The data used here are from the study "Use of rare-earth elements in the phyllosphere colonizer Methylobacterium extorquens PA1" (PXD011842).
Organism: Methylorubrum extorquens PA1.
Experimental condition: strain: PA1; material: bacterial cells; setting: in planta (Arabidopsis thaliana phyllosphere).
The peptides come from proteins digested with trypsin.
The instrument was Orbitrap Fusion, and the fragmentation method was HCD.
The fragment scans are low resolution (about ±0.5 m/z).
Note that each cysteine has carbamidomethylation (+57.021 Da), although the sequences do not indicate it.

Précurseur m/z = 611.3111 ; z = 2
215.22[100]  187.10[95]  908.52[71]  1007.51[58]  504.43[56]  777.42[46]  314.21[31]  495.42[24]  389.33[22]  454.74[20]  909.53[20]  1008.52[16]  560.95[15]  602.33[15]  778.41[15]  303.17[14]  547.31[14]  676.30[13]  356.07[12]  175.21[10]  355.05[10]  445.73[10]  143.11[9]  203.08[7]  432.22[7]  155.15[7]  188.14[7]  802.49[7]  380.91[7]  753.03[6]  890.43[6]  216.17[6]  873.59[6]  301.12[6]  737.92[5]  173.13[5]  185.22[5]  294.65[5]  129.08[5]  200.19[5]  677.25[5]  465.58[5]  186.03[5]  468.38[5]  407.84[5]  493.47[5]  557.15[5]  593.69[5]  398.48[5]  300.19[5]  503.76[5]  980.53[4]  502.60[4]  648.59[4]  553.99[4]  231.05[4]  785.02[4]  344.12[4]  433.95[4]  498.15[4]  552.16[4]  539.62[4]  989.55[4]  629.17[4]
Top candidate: TLVMTEDEKR, probability 99%
PTMs: none
Calculated monoisotopic mass: 1220.6071 Da
Precursor error: +0.5 ppm
Intensity explained: 76%
Backbone bonds with an ion: 9 of 9
Protein: ATP-dependent zinc metalloprotease FtsH (ftsH, A0A1S1P8X0)
Protein's organism: Methylorubrum extorquens
Observed mass: 1220.608 Da
Order not shown by the fragments: none
What each peak is:
215.22 b2+
187.10 a2+
908.52 y7+
1007.51 y8+
504.43 y8++
777.42 y6+
314.21 b3+
495.42 y8-H2O++
389.33 y6++
454.74 y7++
909.53 y7+ iso1
1008.52 y8+ iso1
560.95 y9++
602.33 precursor-H2O++
778.41 y6+ iso1
303.17 y2+
547.31 y4+
676.30 y5+
175.21 y1+
445.73 y7-H2O++
432.22 y3+
890.43 y7-H2O+
677.25 y5+ iso1
989.55 y8-H2O+